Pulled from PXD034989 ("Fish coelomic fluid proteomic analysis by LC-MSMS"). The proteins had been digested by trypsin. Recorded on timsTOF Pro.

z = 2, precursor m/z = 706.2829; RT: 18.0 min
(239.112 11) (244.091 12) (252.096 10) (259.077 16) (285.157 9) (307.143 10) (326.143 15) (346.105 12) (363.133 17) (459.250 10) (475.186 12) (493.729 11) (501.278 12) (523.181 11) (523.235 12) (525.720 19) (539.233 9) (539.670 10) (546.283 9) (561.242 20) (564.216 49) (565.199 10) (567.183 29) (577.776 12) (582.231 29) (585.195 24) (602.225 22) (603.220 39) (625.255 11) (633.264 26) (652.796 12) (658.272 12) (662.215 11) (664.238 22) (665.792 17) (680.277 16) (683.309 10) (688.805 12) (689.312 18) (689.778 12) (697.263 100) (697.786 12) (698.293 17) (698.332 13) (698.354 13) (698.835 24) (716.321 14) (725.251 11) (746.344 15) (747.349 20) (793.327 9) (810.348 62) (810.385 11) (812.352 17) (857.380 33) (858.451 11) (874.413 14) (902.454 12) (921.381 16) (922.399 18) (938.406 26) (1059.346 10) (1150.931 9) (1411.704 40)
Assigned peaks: 259.077 b2, 307.143 y2, 346.105 b3, 363.133 int. M(+15.99)SQ, 582.231 y4, 585.195 b5-NH3, 602.225 b5, 633.264 y5-CH4SO, 697.263 y5, 746.344 y6-CH4SO, 793.327 y6-NH3, 810.348 y6, 874.413 y7-CH4SO, 921.381 y7-NH3, 938.406 y7
Shortlist:
- (-17.03)-QM(+15.99)SQQLDQM(+15.99)C(+57.02)K [0.99]
Modifications: cyclisation to pyroglutamate on the N-terminus, oxidation on M2, oxidation on M9 and carbamidomethylation on C10 | Elemental formula: C54H90N16O22S3 | Theoretical neutral mass: 1410.5578 Da | Mass error: -4.6 ppm | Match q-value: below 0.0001 | Measured neutral mass: 1410.551 Da